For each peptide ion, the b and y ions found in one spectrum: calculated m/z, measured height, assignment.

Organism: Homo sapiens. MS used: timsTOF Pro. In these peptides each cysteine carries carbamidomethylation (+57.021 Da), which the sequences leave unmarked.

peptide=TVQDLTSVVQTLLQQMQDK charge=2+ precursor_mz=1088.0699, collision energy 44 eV
329.182|79% b(3)
444.209|39% b(4)
521.239|53% y(4)
557.293|48% b(5)
649.297|61% y(5)
777.356|78% y(6)
844.441|100% b(8)
890.440|54% y(7)
943.509|27% b(9)
1003.524|43% y(8)
1071.568|8% b(10)
1104.572|50% y(9)
1232.630|44% y(10)
1331.699|6% y(11)
1398.784|53% b(13)
1430.767|63% y(12)
1517.799|22% y(13)
1526.842|42% b(14)
1618.847|14% y(14)

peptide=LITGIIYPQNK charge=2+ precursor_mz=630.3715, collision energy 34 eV
227.175|95% b(2)
261.156|45% y(2)
328.223|36% b(3)
486.267|32% y(4)
498.329|25% b(5)
611.413|37% b(6)
649.330|72% y(5)
762.414|65% y(6)
932.520|100% y(8)
1033.568|86% y(9)

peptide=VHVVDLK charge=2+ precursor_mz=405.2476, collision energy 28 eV
237.135|81% b(2)
260.197|100% y(2)
474.292|44% y(4)
573.361|56% y(5)
710.420|56% y(6)

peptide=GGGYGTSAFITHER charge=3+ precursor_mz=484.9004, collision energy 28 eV
304.162|100% y(2)
441.220|72% y(3)
531.272|100% y(9)^2+
542.268|100% y(4)
559.783|100% y(10)^2+
651.273|54% b(8)
655.352|61% y(5)
802.421|83% y(6)
873.458|65% y(7)
960.490|38% y(8)
1061.537|89% y(9)
1118.559|61% y(10)

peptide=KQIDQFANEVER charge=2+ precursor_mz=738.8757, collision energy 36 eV
370.245|82% b(3)
717.353|76% y(6)
831.436|48% b(7)
864.421|100% y(7)
992.480|50% y(8)
1107.506|42% y(9)
1220.591|89% y(10)

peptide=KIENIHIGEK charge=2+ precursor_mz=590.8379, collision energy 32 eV
333.177|89% y(3)
446.261|88% y(4)
485.272|92% b(4)
583.320|75% y(5)
598.356|66% b(5)
735.415|74% b(6)
810.447|29% y(7)
848.499|100% b(7)
939.489|61% y(8)
1052.573|54% y(9)

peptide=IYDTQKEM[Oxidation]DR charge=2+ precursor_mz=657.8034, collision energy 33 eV
392.182|42% b(3)
493.229|33% b(4)
566.224|100% y(4)
694.319|47% y(5)
822.377|37% y(6)
878.425|55% b(7)
923.425|29% y(7)
1038.452|57% y(8)

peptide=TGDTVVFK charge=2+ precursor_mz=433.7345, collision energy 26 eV
274.103|51% b(3)
294.181|42% y(2)
375.151|5% b(4)
393.250|41% y(3)
492.318|52% y(4)
593.366|62% y(5)
708.393|37% y(6)
765.414|100% y(7)